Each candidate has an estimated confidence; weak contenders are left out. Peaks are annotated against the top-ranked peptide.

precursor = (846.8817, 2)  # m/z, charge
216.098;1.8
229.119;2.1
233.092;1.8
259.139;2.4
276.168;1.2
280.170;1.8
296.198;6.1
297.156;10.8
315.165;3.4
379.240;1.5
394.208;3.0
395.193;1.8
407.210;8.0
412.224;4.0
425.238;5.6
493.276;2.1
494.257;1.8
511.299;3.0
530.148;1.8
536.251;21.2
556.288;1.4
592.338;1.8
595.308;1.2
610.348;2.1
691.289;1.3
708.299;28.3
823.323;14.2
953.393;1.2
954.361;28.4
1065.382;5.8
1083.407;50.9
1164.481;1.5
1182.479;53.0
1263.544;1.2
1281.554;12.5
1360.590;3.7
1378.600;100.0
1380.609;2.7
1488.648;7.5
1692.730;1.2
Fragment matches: 276.168 (y2 +TR) | 407.210 (y3 +M) | 536.251 (y4 +E) | 708.299 (y6 +GD) | 823.323 (y7 +D) | 954.361 (y8 +M) | 1083.407 (y9 +E) | 1182.479 (y10 +V) | 1281.554 (y11 +V) | 1378.600 (y12 +P) | 315.165 (b3 +VSQ) | 412.224 (b4 +P) | 610.348 (b6 +VV) | 259.139 (y2-17) | 1065.382 (y9-18) | 1164.481 (y10-18) | 1263.544 (y11-18) | 1360.590 (y12-18) | 1488.648 (y13-18) | 297.156 (b3-18) | 394.208 (b4-18) | 395.193 (b4-17) | 493.276 (b5-18) | 494.257 (b5-17) | 592.338 (b6-18) | 216.098 (internal-SQ) | 229.119 (internal-VE) | 296.198 (internal-PVV) | 425.238 (internal-PVVE)
Best match: VSQPVVEMDGDEMTR
Match probability: 0.99
Molecular formula: C68H113N19O27S2
Calculated mass: 1691.7495 Da
Error: -0.4 ppm
Bond coverage: 10 of 14
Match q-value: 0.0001
Measured neutral mass: 1691.749 Da

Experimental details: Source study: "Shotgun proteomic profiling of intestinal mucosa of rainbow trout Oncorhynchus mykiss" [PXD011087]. The sample analysed here came from Oncorhynchus mykiss. Experimental condition: material: posterior intestinal mucosa; treatment: mock exposure (sterile tryptic soya broth); time: 3 days post exposure; extract: FASP tryptic digest. The protease used was trypsin. The mass spectrometer used for acquisition was TripleTOF 5600.